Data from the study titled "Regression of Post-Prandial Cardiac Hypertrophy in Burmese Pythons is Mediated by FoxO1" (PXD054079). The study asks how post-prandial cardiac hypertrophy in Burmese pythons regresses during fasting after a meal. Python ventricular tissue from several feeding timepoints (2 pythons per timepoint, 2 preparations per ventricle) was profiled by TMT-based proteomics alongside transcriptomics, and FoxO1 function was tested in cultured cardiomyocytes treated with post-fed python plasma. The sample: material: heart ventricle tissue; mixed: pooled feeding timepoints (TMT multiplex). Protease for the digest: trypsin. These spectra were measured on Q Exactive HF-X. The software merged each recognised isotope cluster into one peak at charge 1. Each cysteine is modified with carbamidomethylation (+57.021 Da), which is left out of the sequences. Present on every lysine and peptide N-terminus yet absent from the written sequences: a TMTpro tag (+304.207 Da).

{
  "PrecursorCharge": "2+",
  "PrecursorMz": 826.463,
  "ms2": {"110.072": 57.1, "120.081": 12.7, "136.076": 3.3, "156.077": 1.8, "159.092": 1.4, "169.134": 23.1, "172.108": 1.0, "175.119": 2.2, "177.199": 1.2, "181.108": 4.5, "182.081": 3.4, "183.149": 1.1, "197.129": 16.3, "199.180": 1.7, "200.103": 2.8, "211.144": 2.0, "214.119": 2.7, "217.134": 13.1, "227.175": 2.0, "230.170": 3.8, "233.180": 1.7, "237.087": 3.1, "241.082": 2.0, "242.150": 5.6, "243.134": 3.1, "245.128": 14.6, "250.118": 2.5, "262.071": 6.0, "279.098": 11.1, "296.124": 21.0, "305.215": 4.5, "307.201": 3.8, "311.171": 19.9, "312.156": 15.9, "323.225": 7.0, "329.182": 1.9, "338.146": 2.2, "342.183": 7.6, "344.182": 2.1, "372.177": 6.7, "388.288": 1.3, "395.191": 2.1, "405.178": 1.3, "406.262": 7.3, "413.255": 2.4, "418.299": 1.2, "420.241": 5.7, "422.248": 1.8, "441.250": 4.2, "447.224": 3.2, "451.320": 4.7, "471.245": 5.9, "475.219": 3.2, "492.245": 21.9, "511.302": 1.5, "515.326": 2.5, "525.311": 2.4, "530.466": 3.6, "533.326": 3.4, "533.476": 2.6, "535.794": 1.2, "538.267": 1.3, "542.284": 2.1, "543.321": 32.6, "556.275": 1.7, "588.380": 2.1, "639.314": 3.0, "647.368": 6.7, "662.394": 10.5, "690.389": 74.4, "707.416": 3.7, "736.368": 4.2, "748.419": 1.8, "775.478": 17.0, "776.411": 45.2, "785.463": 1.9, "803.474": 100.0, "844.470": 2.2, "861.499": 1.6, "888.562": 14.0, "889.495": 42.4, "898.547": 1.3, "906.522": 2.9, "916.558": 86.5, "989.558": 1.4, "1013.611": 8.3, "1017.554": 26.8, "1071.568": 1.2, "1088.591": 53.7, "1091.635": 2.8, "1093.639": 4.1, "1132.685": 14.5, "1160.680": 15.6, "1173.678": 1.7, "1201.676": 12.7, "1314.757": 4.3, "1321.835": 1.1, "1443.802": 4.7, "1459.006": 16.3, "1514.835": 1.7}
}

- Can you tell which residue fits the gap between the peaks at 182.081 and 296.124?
  Gap: 114.043 | Match: asparagine (N) | Residue mass: 114.043

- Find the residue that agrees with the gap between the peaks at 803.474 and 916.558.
  Observed 113.084, residue mass 113.084, matched to leucine or isoleucine (L/I).

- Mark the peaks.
  110.07 = Imm-H | 120.08 = Imm-F | 136.08 = Imm-Y | 169.13 = int. PV-CO | 182.08 = y1 | 183.15 = int. LP-CO | 197.13 = int. PV | 199.18 = int. LL-CO | 211.14 = int. LP | 214.12 = int. VN | 217.13 = int. PF-CO | 227.18 = int. LL | 245.13 = int. PF | 279.10 = y2-NH3 | 296.12 = y2 | 305.22 = tag ion | 311.17 = int. PVN | 342.18 = int. PFP | 395.19 = y3 | 406.26 = b1 | 441.25 = int. PFPV | 475.22 = y4-NH3 | 492.25 = y4 | 511.30 = int. HFLL | 515.33 = a2 | 525.31 = b2-H2O | 543.32 = b2 | 639.31 = y5 | 662.39 = a3 | 690.39 = b3 | 736.37 = y6 | 775.48 = a4 | 785.46 = b4-H2O | 803.47 = b4 | 888.56 = a5 | 898.55 = b5-H2O | 916.56 = b5 | 1013.61 = b6 | 1132.69 = a7 | 1160.68 = b7

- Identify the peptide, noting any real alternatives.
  {"THFLLPFPVNY": "99%"}

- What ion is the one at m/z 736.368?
  The m/z 736.368 peak is y6, meaning the last 6 residues (PFPVNY), charge 1+.